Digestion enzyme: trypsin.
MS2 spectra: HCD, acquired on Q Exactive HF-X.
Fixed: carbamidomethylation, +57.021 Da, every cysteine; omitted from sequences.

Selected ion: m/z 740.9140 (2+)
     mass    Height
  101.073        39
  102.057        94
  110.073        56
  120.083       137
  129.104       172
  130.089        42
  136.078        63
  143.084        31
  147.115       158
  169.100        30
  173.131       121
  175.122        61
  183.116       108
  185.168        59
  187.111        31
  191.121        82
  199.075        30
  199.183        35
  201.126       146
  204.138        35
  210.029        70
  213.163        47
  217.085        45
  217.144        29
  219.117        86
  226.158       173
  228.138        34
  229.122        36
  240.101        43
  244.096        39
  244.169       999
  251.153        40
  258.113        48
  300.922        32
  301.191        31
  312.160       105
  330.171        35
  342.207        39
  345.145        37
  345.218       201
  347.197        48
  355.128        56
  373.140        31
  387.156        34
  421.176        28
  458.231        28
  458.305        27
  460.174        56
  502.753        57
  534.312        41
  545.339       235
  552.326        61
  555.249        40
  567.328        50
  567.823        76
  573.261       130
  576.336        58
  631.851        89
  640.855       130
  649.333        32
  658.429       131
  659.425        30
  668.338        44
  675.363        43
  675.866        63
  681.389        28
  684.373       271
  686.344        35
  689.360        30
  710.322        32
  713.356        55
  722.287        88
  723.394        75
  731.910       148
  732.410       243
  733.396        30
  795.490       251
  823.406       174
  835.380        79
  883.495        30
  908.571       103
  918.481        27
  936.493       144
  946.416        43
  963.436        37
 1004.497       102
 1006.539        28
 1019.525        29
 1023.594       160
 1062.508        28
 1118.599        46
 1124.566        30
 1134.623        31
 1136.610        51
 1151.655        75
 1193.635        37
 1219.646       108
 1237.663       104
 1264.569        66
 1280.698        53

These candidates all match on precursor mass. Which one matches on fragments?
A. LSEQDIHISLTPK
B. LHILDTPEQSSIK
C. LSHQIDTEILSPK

Result: A, LSEQDIHISLTPK. Matches (b and y ions) = 21 for A, 6 for B and 7 for C.

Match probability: 0.99
Peaks accounted for: 147.12: y1, 244.17: y2, 345.22: y3, 458.31: y4, 545.34: y5, 658.43: y6, 795.49: y7, 908.57: y8, 1023.59: y9, 1151.66: y10, 576.34: y10++, 1280.70: y11, 640.86: y11++, 684.37: y12++, 201.13: b2, 330.17: b3, 458.23: b4, 573.26: b5, 686.34: b6, 823.41: b7, 936.49: b8, 1136.61: b10, 1237.66: b11, 129.10: y1-H2O, 130.09: y1-NH3, 226.16: y2-H2O, 1134.62: y10-NH3, 567.33: y10-H2O++, 567.82: y10-NH3++, 631.85: y11-H2O++, 675.36: y12-H2O++, 183.12: b2-H2O, 312.16: b3-H2O, 555.25: b5-H2O, 668.34: b6-H2O, 918.48: b8-H2O, 1118.60: b10-H2O, 1219.65: b11-H2O, 173.13: a2, 731.91: p-H2O++, 199.08: int SE-H2O, 217.09: int SE, 229.12: int DI, 240.10: int EQ-H2O, 244.10: int QD, 251.15: int IH, 258.11: int EQ, 345.15: int SEQ, 355.13: int EQD-H2O, 373.14: int EQD, 460.17: int SEQD, 101.07: immonium Q, 102.06: immonium E, 110.07: immonium H, 675.87: y12-H2O++ iso1, 732.41: p-H2O++ iso1